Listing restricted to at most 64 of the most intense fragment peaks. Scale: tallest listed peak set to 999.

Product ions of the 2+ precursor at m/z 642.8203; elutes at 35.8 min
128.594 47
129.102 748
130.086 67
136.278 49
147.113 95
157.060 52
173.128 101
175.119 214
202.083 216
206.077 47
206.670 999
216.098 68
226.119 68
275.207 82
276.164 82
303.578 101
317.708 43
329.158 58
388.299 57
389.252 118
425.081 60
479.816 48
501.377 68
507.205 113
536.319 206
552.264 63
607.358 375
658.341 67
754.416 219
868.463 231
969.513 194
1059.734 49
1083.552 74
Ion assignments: 607.36 = y5, 868.46 = y7, 754.42 = y6, 202.08 = b2, 175.12 = y1, 536.32 = y4, 969.51 = y8, 389.25 = y3, 276.16 = y2, 1083.55 = y9
Best match: SNNTNFAFLTR, confident, 99%
PTMs: none
Molecular formula: C56H85N17O18
Monoisotopic mass: 1283.6258 Da
Precursor mass error: +0.2 ppm
Matched intensity: 38%
Cleavages seen: 9 of 10
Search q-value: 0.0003
Protein: Oxidoreductase (PF0276, Q8U421)
Residues: 294-304
Taxon: Pyrococcus furiosus
Order not shown by the fragments: S1-N2

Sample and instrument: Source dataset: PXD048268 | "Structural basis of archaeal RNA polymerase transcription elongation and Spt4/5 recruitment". This one is from Pyrococcus furiosus. The sample: strain: HisOnly; material: His-tag affinity eluate from cell lysate; genotype: plasmid expressing 6xHis-tag only; treatment: pulldown bait: His-tag only (control); time: 12 hours growth; medium: half-strength SME with yeast extract, peptone, pyruvate; setting: 95 °C, anaerobic. The digestion used trypsin. The mass spectrometer was Q Exactive HF.